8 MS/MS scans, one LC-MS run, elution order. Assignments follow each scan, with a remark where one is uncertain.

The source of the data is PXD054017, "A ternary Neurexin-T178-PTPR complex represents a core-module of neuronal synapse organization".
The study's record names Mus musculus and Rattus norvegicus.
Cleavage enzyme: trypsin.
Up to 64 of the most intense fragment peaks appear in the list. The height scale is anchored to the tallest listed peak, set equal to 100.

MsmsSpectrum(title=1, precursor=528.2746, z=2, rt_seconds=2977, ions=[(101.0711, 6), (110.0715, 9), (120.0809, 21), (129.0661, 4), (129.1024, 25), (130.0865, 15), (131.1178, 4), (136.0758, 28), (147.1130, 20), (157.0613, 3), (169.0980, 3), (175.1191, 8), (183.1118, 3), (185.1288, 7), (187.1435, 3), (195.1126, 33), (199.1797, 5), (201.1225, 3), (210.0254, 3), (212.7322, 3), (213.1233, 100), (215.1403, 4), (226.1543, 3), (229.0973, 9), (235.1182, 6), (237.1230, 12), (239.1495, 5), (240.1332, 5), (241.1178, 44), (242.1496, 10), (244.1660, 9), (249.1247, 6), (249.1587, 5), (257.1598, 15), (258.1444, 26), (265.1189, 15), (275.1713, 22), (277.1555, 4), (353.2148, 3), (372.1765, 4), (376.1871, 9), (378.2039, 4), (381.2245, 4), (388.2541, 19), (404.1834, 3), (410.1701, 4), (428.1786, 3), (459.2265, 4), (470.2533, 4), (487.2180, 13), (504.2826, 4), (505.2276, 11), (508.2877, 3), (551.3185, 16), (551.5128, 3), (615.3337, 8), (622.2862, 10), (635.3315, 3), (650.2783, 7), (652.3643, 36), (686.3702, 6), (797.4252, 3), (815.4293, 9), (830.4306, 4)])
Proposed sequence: [+27.9949]-AIYEYLQK, probability 0.85
Backbone bonds with an ion: 6 of 7
Identified fragments: Q immonium = 101.07; y1-H2O = 129.10; y1-NH3 = 130.09; Y immonium = 136.08; y1 = 147.11; a2 = 185.13; b2-H2O = 195.11; b2 = 213.12; int(LQ) = 242.15; int(IY-CO) = 249.16; y2-H2O = 257.16; y2-NH3 = 258.14; y2 = 275.17; int(IY) = 277.16; b3 = 376.19; y3 = 388.25; b4-H2O = 487.22; b4 = 505.23; y4 = 551.32; b5-H2O = 650.28

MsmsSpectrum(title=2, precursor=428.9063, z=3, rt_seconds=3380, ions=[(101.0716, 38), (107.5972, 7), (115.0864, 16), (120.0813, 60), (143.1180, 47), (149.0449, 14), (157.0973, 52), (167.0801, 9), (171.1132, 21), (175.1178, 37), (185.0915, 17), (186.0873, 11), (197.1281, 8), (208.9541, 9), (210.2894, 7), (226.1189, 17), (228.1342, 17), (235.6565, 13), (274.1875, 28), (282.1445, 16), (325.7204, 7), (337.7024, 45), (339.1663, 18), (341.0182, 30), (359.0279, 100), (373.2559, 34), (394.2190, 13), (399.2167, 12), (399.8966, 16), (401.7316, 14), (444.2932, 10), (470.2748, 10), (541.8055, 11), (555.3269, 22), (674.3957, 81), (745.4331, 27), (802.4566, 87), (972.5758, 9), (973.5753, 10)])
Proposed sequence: SPQGLGAFT[-18.0106]AVVR, probability 0.85
Backbone bonds with an ion: 9 of 12
Identified fragments: Q immonium = 101.07; F immonium = 120.08; int(GL-CO) = 143.12; a2 = 157.10; b2-H2O = 167.08; int(GL) = 171.11; y1 = 175.12; b2 = 185.09; int(QG) = 186.09; int(PQ) = 226.12; int(GLG) = 228.13; y2 = 274.19; y6 2+ = 337.70; y3 = 373.26; y12 3+ = 399.90; y8 2+ = 401.73; y4 = 444.29; y11-H2O 2+ = 541.81; y6 = 674.40; y7 = 745.43; y8 = 802.46

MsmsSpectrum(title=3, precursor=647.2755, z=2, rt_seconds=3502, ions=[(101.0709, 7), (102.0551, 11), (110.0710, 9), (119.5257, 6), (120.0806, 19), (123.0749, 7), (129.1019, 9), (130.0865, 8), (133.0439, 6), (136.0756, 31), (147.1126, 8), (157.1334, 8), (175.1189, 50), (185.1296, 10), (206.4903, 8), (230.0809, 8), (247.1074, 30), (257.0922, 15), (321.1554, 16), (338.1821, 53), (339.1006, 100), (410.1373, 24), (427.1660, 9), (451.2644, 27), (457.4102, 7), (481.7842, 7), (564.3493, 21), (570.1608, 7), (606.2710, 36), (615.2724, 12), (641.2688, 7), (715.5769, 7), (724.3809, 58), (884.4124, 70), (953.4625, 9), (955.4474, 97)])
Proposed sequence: [+27.9949]-YM[+15.9949]AC[+57.0215]C[+57.0215]LLYR, probability 0.90
Backbone bonds with an ion: 7 of 8
Identified fragments: C(cam) immonium = 133.04; Y immonium = 136.08; y1 = 175.12; y2-NH3 = 321.16; y2 = 338.18; b2 = 339.10; b3 = 410.14; y3 = 451.26; y4 = 564.35; precursor-CH4SO 2+ = 615.27; y5 = 724.38; y6 = 884.41; y7 = 955.45

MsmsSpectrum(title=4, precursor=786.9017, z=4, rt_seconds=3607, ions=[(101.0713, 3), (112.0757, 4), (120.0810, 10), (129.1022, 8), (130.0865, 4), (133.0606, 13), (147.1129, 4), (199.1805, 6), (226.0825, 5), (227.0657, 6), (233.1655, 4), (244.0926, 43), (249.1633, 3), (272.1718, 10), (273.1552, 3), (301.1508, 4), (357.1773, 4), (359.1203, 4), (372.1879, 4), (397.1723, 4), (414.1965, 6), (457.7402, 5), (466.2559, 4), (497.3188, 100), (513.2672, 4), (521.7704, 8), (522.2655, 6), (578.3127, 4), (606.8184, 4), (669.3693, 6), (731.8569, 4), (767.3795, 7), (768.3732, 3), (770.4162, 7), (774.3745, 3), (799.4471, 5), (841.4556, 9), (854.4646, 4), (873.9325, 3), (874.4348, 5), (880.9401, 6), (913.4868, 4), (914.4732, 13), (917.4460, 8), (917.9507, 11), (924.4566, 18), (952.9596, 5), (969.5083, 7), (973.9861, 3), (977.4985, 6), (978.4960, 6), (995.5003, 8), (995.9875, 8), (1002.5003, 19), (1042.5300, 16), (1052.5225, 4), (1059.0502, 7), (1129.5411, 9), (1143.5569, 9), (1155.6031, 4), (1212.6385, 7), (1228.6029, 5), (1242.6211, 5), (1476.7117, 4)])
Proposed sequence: FIREPK[+27.9949]DQIGVSGGVASFVC[+57.0215]QATGDPKPR, probability 0.65; else [+27.9949]-FIREPKDQIGVSGGVASFVC[+57.0215]QATGDPKPR, probability 0.25
Identified fragments for the leading candidate: Q immonium = 101.07; F immonium = 120.08; a2 = 233.17; int(DQ) = 244.09; y4 2+ = 249.16; y2 = 272.17; int(QAT) = 301.15; int(DQI) = 357.18; int(DQIG) = 414.20; b7 2+ = 457.74; y4 = 497.32; int(K[+27.9949]DQI) = 513.27; b8 2+ = 521.77; b9 2+ = 578.31; b10 2+ = 606.82; y6 = 669.37; y13 2+ = 731.86; y14 2+ = 767.38; y7 = 770.42; b6 = 799.45; y8 = 841.46; y17 2+ = 873.93; y17 2+ isotope = 874.43; b7 = 914.47; y18 2+ = 917.45; y18 2+ isotope = 917.95; y9 = 969.51; y20 2+ = 995.50; b8 = 1042.53; y10 = 1129.54; b9 = 1155.60; b10 = 1212.64; y11 = 1228.60; y24-H2O 2+ = 1242.62

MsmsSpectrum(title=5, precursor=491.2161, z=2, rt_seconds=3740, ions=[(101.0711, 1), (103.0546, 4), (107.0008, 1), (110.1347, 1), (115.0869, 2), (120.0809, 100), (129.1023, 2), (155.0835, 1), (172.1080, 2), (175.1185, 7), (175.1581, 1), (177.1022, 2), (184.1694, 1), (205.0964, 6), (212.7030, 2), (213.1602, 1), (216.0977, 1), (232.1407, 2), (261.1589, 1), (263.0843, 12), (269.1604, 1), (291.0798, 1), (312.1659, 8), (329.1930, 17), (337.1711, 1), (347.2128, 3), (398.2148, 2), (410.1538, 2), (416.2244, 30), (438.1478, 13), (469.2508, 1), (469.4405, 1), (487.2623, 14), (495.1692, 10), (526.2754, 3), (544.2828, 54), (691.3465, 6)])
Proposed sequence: C[+39.9949]FFGASPGR, probability 0.75
Identified fragments: F immonium = 120.08; y1 = 175.12; int(FG-CO) = 177.10; int(FG) = 205.10; int(GAS) = 216.10; y2 = 232.14; a2 = 263.08; b2 = 291.08; y3-NH3 = 312.17; y3 = 329.19; y7-H2O 2+ = 337.17; y4-H2O = 398.21; a3 = 410.15; y4 = 416.22; b3 = 438.15; y5-H2O = 469.25; y5 = 487.26; b4 = 495.17; y6-H2O = 526.28; y6 = 544.28; y7 = 691.35

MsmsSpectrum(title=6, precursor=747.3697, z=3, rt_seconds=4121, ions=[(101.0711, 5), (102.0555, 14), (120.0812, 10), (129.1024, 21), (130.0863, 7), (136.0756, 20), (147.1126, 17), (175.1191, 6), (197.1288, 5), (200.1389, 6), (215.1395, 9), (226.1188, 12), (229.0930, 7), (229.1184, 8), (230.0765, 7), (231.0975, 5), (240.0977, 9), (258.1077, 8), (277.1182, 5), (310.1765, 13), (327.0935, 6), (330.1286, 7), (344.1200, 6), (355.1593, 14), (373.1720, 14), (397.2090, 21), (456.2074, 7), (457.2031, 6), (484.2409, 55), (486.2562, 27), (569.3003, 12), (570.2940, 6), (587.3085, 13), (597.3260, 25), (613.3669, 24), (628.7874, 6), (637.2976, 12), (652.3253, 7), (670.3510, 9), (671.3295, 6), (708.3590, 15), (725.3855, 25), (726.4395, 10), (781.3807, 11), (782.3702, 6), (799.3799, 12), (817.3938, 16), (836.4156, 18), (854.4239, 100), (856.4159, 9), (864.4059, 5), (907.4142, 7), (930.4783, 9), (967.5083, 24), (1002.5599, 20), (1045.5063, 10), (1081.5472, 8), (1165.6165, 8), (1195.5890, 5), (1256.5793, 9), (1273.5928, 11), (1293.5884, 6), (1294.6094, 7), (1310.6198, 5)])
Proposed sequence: [+27.9949]-SKELTTEIDNNIEQISSYK, probability 0.90
Backbone bonds with an ion: 15 of 18
Identified fragments: Q immonium = 101.07; E immonium = 102.06; y1-H2O = 129.10; y1-NH3 = 130.09; Y immonium = 136.08; y1 = 147.11; int(LT-H2O) = 197.13; int(LT) = 215.14; b2-H2O = 226.12; int(NN) = 229.09; int(ID) = 229.12; int(DN) = 230.08; int(TE) = 231.10; int(EQ-H2O) = 240.10; int(EQ) = 258.11; y2 = 310.18; int(DNN) = 344.12; b3-H2O = 355.16; b3 = 373.17; y3 = 397.21; int(IDNN) = 457.20; y4 = 484.24; b4 = 486.26; b5-H2O = 569.30; b5 = 587.31; y5 = 597.33; b11-NH3 2+ = 628.79; b11 2+ = 637.30; b6-NH3 = 671.33; y6-NH3 = 708.36; y6 = 725.39; b7-H2O = 799.38; b7 = 817.39; y7-H2O = 836.42; y7 = 854.42; b8 = 930.48; y8 = 967.51; b9 = 1045.51; y9 = 1081.55; y10 = 1195.59; b11-NH3 = 1256.58; b11 = 1273.59; y11-NH3 = 1293.59; y11 = 1310.62

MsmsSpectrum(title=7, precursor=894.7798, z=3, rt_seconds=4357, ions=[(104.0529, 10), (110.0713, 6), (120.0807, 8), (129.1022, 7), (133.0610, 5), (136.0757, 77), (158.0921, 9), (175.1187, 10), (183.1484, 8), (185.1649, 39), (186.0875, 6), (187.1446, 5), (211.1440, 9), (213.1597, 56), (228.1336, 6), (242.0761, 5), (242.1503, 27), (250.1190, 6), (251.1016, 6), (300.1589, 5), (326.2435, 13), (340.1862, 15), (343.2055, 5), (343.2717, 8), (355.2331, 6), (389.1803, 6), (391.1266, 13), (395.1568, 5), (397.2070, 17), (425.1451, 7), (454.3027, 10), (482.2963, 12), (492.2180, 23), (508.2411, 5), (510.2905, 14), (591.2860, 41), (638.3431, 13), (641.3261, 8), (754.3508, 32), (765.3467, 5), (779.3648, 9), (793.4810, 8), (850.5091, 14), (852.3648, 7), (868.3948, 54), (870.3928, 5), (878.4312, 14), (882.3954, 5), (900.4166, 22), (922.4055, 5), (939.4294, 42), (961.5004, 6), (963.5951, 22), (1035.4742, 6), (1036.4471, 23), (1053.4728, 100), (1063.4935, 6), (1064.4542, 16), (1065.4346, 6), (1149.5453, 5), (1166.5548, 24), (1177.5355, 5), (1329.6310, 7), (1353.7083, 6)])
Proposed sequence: VILQPLEGIMGSDYINANYVD[-18.0106]GYR, probability 0.85
Backbone bonds with an ion: 15 of 23
Identified fragments: M immonium = 104.05; Y immonium = 136.08; y1-NH3 = 158.09; y1 = 175.12; int(PL-CO) = 183.15; a2 = 185.16; int(NA) = 186.09; int(PL) = 211.14; b2 = 213.16; int(IN) = 228.13; int(LQ) = 242.15; b3 = 326.24; int(PLE) = 340.19; int(ILQ) = 355.23; int(MGSD) = 391.13; int(PLEG) = 397.21; b4 = 454.30; y4 = 492.22; int(PLEGI) = 510.29; y5 = 591.29; y6 = 754.35; b7 = 793.48; b8 = 850.51; y7 = 868.39; y8-NH3 = 922.41; y8 = 939.43; b9 = 963.60; y9-NH3 = 1036.45; y9 = 1053.47; y10 = 1166.55; y11 = 1329.63; b13 = 1353.71

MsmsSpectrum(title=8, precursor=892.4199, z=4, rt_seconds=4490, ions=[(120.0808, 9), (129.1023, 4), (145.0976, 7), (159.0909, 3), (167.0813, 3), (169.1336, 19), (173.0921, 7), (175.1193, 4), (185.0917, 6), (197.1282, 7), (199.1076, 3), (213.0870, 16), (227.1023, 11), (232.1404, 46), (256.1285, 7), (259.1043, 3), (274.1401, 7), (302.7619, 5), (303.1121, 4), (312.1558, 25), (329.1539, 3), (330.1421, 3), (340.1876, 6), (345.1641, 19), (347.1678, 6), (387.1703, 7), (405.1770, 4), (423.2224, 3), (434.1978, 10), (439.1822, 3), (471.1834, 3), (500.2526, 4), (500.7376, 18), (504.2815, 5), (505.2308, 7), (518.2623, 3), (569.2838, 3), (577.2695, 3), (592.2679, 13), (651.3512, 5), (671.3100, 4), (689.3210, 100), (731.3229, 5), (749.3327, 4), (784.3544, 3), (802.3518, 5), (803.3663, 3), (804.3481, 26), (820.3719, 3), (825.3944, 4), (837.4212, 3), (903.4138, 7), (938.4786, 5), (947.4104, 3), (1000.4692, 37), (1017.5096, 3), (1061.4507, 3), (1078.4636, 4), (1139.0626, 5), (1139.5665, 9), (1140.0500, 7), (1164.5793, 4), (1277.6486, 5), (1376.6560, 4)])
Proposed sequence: TATMLC[+57.0215]AASGNPDPEITWFKDFLPVDPSASN[+0.9840]GR, probability 0.99
Backbone bonds with an ion: 18 of 32
Identified fragments: F immonium = 120.08; a2 = 145.10; W immonium = 159.09; int(PS-H2O) = 167.08; int(PV-CO) = 169.13; b2 = 173.09; y1 = 175.12; int(PS) = 185.09; int(PV) = 197.13; int(PE-CO) = 199.11; int(PD) = 213.09; int(PE) = 227.10; y2 = 232.14; b3-H2O = 256.13; int(SGN) = 259.10; b3 = 274.14; int(C[+57.0215]AA) = 303.11; int(PVD) = 312.16; y3-H2O = 329.15; y3-NH3 = 330.14; int(PEI) = 340.19; y7 2+ = 345.16; y3 = 347.17; b4-H2O = 387.17; b4 = 405.18; y4 = 434.20; int(PDPE) = 439.18; b5-H2O = 500.25; y10 2+ = 500.74; int(KDFL) = 504.28; y5 = 505.23; b5 = 518.26; y6 = 592.27; y7-H2O = 671.31; y7 = 689.32; b7-H2O = 731.32; b7 = 749.33; b8-H2O = 802.35; y8 = 804.35; b8 = 820.37; y9 = 903.41; y10 = 1000.47; y18-NH3 2+ = 1017.51; b11 = 1078.46; y20 2+ = 1139.06; y20 2+ isotope = 1139.57